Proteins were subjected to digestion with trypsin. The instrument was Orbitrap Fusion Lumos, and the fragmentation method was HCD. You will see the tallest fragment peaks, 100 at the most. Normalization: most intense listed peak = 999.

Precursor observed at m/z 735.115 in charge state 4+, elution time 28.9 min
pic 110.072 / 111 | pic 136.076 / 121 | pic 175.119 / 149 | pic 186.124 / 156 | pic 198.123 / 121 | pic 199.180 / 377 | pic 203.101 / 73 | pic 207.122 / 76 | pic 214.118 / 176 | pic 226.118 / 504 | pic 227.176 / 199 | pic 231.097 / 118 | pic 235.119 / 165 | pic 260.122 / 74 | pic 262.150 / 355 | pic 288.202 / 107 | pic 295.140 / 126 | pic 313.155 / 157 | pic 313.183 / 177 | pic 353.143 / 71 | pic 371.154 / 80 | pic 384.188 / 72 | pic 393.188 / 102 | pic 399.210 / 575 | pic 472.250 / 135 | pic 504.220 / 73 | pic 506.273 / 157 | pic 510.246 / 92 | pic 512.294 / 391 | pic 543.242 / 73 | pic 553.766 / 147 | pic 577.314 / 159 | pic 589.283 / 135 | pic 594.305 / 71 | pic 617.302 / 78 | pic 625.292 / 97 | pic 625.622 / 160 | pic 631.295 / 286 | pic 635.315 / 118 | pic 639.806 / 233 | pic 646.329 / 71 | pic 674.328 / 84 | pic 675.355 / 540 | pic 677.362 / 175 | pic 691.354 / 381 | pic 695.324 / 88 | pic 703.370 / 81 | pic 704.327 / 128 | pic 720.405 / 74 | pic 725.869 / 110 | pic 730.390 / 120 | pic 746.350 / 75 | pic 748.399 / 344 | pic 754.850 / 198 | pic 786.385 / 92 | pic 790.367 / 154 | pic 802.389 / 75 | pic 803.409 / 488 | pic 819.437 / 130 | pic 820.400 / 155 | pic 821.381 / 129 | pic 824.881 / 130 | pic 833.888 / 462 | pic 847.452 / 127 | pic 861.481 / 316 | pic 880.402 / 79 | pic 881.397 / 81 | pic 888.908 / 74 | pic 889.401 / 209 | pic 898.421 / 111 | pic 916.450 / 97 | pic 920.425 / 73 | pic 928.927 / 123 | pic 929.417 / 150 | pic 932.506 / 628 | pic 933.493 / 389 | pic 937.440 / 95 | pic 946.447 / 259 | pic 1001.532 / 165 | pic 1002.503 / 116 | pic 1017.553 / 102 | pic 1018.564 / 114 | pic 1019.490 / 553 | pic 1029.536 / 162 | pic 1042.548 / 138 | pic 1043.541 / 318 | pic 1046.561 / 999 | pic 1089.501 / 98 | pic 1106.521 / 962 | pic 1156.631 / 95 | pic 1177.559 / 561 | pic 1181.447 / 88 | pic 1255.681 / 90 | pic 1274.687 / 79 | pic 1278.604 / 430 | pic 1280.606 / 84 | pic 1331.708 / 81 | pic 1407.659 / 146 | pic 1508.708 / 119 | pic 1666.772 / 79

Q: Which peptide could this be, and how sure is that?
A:
  ILEPHSALANPQSATETASSEQYLHSR: 99%

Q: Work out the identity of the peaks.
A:
* 175.119 = y1
* 262.150 = y2
* 399.210 = y3
* 512.294 = y4
* 675.355 = y5
* 803.409 = y6
* 1019.490 = y8
* 510.246 = y8^2+
* 1106.521 = y9
* 553.766 = y9^2+
* 1177.559 = y10
* 589.283 = y10^2+
* 393.188 = y10^3+
* 1278.604 = y11
* 639.806 = y11^2+
* 1407.659 = y12
* 704.327 = y12^2+
* 1508.708 = y13
* 754.850 = y13^2+
* 790.367 = y14^2+
* 1666.772 = y15
* 833.888 = y15^2+
* 946.447 = y17^2+
* 631.295 = y17^3+
* 227.176 = b2
* 677.362 = b6
* 748.399 = b7
* 861.481 = b8
* 1046.561 = b10
* 786.385 = y6-17
* 1089.501 = y9-17
* 695.324 = y12-18^2+
* 824.881 = y15-18^2+
* 888.908 = y16-18^2+
* 889.401 = y16-17^2+
* 937.440 = y17-18^2+
* 730.390 = b7-18
* 1029.536 = b10-17
* 199.180 = a2
* 720.405 = a7
* 1018.564 = a10
* 198.123 = internal PQ-28
* 203.101 = internal TE-28
* 207.122 = internal PH-28
* 226.118 = internal PQ
* 231.097 = internal TE
* 235.119 = internal PH
* 260.122 = internal SAT
* 384.188 = internal PQSA
* 506.273 = internal PHSAL
* 110.072 = Imm-H
* 136.076 = Imm-Y

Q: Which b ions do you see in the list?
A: b2, b6, b7, b8 and b10.

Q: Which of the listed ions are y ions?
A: y1, y2, y3, y4, y5, y6, y8, y9, y10, y11, y12, y13, y14, y15 and y17.

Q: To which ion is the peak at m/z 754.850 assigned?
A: m/z: 754.850 | Ion: y13^2+ | Description: the last 13 residues (TETASSEQYLHSR), charge 2+